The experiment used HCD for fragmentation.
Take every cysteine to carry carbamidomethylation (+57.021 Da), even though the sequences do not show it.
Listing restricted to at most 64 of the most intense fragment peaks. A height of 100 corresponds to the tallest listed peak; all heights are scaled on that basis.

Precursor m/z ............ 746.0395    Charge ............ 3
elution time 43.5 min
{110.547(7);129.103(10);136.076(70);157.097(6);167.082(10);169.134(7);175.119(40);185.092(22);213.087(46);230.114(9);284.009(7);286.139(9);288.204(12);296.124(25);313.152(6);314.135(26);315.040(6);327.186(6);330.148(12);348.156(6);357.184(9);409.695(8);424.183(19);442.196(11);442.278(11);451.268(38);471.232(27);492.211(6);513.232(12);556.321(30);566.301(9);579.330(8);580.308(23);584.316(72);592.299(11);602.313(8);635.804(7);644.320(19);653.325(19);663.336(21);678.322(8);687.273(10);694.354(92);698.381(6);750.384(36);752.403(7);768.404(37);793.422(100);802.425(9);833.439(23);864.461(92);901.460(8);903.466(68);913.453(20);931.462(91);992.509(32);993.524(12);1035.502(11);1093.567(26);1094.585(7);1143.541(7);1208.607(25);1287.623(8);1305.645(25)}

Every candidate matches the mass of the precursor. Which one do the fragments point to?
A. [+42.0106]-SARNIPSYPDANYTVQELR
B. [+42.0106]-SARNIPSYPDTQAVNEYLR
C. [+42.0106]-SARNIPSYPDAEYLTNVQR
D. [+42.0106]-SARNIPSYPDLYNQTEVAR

Option B, [+42.0106]-SARNIPSYPDTQAVNEYLR. Compare the matched b and y ions: 12 for A, 18 for B, 11 for C and 11 for D.

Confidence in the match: near certain
What each peak is:
136.076	immonium Y
157.097	int PS-28
167.082	int PS-18
175.119	y1
185.092	int PS
213.087	int PD
230.114	int TQ
288.204	y2
296.124	int PDT-18
314.135	int PDT
330.148	int PSY-18
348.156	int PSY
357.184	b3
442.196	int PDTQ
451.268	y3
471.232	b4
513.232	int PDTQA
556.321	a5
566.301	b5-18
580.308	y4
584.316	b5
644.320	y11-18(2+)
653.325	y11(2+)
678.322	b12-17(2+)
694.354	y5
750.384	b7-18
768.404	b7
793.422	y6
864.461	y7
903.466	a8
913.453	b8-18
931.462	b8
992.509	y8
1093.567	y9
1143.541	b10
1208.607	y10
1287.623	y11-18
1305.645	y11